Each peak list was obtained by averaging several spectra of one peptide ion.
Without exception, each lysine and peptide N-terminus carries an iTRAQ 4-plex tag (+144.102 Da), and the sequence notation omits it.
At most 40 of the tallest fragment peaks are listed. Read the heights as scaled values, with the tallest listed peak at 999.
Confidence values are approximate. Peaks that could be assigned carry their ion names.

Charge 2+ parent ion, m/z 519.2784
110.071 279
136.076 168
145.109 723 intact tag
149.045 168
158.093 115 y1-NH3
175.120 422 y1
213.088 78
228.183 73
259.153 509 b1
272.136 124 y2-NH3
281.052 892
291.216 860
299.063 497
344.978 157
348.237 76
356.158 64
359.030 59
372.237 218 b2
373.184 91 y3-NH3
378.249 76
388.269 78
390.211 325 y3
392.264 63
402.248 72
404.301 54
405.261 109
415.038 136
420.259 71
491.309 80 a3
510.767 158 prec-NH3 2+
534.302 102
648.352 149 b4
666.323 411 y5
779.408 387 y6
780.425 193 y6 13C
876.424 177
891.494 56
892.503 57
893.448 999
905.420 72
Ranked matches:
1) NLFETNR (0.99)
PTMs: only the fixed ones
Matched intensity: 42%
Backbone bonds with an ion: 4 of 6
Order taken from the database: F3-E4, T5-N6

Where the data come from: Derived from Plasmodium falciparum. Peptide fragmentation: HCD.